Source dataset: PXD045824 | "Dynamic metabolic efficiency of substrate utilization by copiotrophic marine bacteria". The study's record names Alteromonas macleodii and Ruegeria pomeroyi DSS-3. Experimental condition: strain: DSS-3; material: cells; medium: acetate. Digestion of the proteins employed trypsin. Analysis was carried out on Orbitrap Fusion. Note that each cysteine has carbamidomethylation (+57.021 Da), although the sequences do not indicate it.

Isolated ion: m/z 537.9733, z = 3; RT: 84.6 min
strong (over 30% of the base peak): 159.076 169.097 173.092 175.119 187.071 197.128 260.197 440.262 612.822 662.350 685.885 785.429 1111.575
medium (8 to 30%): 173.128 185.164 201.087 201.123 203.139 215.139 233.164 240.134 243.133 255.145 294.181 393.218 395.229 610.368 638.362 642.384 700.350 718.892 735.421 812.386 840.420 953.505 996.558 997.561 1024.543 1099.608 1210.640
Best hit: AAVSALSDGRVPLDIK [90%]
Modified residues: none
Elemental formula: C70H122N20O23
Mass error: -0.7 ppm
Explained intensity: 14%
Bond coverage: 4 of 15
From protein: Arginine--tRNA ligase (argS, Q5LQI6)
Protein's organism: Ruegeria pomeroyi
Neutral mass: 1610.898 Da
Ions assigned:
* 260.197 = y(2)
* 1099.608 = y(10)
* 685.885 = y(13)^2
* 735.421 = y(14)^2